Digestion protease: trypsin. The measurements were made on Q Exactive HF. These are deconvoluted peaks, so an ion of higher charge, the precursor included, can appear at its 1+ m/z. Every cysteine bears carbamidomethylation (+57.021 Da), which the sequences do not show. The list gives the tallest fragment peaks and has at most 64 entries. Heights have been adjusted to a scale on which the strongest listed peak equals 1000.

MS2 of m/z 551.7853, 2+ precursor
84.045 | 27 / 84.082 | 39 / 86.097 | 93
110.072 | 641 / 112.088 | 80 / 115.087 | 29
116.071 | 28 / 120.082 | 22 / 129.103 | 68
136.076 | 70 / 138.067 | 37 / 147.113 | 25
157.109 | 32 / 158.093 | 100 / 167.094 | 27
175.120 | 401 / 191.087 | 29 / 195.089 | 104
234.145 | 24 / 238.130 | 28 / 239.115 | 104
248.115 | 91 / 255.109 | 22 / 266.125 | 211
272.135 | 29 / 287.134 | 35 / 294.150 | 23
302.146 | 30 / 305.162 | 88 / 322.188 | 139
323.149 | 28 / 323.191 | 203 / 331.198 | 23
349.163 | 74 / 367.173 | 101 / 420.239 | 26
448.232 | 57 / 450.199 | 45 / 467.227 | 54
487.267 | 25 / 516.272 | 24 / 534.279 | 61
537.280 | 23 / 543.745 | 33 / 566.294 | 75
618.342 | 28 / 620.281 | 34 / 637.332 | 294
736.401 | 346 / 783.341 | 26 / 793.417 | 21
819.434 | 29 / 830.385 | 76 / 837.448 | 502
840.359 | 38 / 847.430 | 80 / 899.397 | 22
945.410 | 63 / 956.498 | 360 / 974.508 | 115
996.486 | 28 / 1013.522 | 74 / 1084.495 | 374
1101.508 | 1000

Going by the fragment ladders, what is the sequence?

Neutral mass 1101.556 Da (precursor m/z 551.7853, 2+).

y ladder (C-terminus first), start = water + proton (19.018):
y1 175.120: +156.102 = R
y3 467.227: +292.107 = a mass that would fit E + Y
y4 566.294: +99.067 = V
y5 637.332: +71.038 = A
y6 736.401: +99.069 = V
y7 837.448: +101.047 = T
y8 974.508: +137.060 = H
From the last y ion to the intact peptide (MH+): 128.06 = a mass that would fit Q, or A + G

b series, N-terminal end first, starting from the mass of a proton (1.007):
b(n) 266.125: +265.118 = a mass that would fit H + Q
b(n) 367.173: +101.048 = T
b(n) 537.280: +170.107 = a mass that would fit A + V, or G + L/I

Together the steps give [128.06 Da]HTVAV[292.107 Da]R, with each open stretch written as its mass.

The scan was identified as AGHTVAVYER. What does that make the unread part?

The gap of 128.06 is AG, calculated 128.059.
The gap of 292.107 is YE, calculated 292.106.
The peptide's calculated mass is 1101.557 Da.

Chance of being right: 99%
Annotated peaks:
175.120  y1
467.227  y3
566.294  y4
637.332  y5
736.401  y6
837.448  y7
974.508  y8
516.272  y9 2+
266.125  b3
367.173  b4
537.280  b6
157.109  y1-H2O
158.093  y1-NH3
287.134  y2-NH3
450.199  y3-NH3
819.434  y7-H2O
956.498  y8-H2O
1013.522  y9-H2O
248.115  b3-H2O
349.163  b4-H2O
448.232  b5-H2O
618.342  b7-H2O
238.130  a3
167.094  internal GH-CO
195.089  internal GH
239.115  internal HT
84.045  imm. E-H2O
110.072  imm. H
112.088  imm. R-NH3
136.076  imm. Y